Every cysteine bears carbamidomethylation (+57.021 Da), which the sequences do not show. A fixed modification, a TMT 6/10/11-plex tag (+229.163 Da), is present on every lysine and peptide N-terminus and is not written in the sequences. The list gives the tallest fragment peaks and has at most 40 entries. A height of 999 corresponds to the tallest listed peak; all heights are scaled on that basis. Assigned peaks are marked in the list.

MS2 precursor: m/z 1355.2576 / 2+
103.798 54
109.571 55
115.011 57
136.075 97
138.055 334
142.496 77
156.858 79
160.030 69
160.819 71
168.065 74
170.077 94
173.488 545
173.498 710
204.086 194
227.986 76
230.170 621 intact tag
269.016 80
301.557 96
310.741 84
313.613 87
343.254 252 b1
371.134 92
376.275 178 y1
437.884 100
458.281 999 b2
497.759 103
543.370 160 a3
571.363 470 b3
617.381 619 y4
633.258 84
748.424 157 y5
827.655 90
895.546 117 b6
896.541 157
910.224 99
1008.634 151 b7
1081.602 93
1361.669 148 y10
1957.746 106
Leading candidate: LDLPINLVGLAPLCENMPSGK
Estimated confidence: probable
Precursor mass error: -0.2 ppm
Intensity explained: 50%
Backbone bonds with an ion: 9 of 20
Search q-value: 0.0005

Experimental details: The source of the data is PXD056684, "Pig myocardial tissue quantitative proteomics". The sample material stems from Sus scrofa domesticus. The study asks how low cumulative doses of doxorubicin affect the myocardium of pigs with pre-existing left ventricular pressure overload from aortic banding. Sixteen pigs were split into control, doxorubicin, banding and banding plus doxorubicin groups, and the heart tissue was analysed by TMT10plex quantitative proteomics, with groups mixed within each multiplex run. The sample: strain: Large White; material: myocardial tissue. Proteolysis was carried out with trypsin. The instrument was Orbitrap Fusion, and the fragmentation method was HCD.